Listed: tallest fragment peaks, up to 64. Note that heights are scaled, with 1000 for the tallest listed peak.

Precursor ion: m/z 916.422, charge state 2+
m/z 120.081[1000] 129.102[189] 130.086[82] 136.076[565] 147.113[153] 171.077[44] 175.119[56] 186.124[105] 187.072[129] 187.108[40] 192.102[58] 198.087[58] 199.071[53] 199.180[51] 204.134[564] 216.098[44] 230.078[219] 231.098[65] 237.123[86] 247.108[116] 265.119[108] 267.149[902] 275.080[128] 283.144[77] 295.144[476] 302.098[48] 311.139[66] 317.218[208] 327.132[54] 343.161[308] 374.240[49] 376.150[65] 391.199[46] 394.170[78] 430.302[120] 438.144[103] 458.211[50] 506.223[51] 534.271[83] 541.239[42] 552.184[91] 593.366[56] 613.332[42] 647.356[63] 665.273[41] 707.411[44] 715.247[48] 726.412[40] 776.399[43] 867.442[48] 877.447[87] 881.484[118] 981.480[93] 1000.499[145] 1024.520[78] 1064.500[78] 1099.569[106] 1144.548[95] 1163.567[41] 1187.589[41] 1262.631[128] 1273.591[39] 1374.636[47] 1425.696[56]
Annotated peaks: 147.11 [y1], 204.13 [y2], 317.22 [y3], 430.30 [y4], 593.37 [y5], 707.41 [y6], 867.44 [y7], 981.48 [y8], 1144.55 [y9], 1273.59 [y10], 1374.64 [y11], 295.14 [b2], 458.21 [b3], 129.10 [y1-H2O], 130.09 [y1-NH3], 186.12 [y2-H2O], 187.11 [y2-NH3], 541.24 [b4-H2O], 267.15 [a2], 231.10 [internal-TE], 237.12 [internal-YT-CO], 247.11 [internal-YT-H2O], 265.12 [internal-YT], 275.08 [internal-NC(cam)], 283.14 [internal-FY-CO], 311.14 [internal-FY], 391.20 [internal-NYL], 438.14 [internal-YNC(cam)], 552.18 [internal-YNC(cam)N], 120.08 [Imm-F], 136.08 [Imm-Y]
Possible identities:
1) FFYTEYNC(cam)NYLIGK (firm, 99%)
Calculated monoisotopic mass: 1830.8287 Da; Matched intensity: 69%; Cleavages seen: 12 of 13; Observed mass: 1830.829 Da; Order not fixed by the main ion series: none

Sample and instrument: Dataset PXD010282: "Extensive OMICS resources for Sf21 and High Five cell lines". Organisms in this study: Spodoptera frugiperda and Trichoplusia ni. Sample conditions: strain: Sf21; material: cells; extract: tryptic peptides, high pH reversed-phase prefractionated; method: MaxQuant Andromeda peak list, HCD FTMS. The protease used was trypsin. Processing: isotope clusters collapsed and converted to charge 1; other peaks left as measured.